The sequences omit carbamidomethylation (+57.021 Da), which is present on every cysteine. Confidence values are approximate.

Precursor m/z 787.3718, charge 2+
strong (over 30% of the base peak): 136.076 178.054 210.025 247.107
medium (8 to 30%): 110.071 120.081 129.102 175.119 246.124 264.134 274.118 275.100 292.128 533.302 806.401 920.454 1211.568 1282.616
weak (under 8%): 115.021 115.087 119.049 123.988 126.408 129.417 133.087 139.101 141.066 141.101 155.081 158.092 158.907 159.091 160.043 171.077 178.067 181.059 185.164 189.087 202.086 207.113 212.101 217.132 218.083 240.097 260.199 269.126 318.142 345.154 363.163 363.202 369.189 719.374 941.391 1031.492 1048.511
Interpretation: QYAYQNSWGLSTR 0.99
PTMs: none; Calculated monoisotopic mass: 1572.7321 Da; Observed mass: 1572.729 Da
Matched peaks:
175.119  y1
363.202  y3
533.302  y5
719.374  y6
806.401  y7
920.454  y8
1048.511  y9
1282.616  y11
292.128  b2
363.163  b3
1211.568  b10
158.092  y1-NH3
1031.492  y9-NH3
274.118  b2-H2O
275.100  b2-NH3
345.154  b3-H2O
264.134  a2
171.077  internal-ST-H2O
189.087  internal-ST
136.076  imm Y
159.091  imm W

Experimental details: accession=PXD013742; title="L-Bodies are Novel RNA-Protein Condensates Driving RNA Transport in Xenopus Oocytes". Origin (species): Xenopus laevis. Experimental condition: material: oocyte lysate, cross-linked, size-exclusion void-volume fractions; time: stage II oocyte. Enzyme used for proteolysis: trypsin. The peptides were measured on Q Exactive.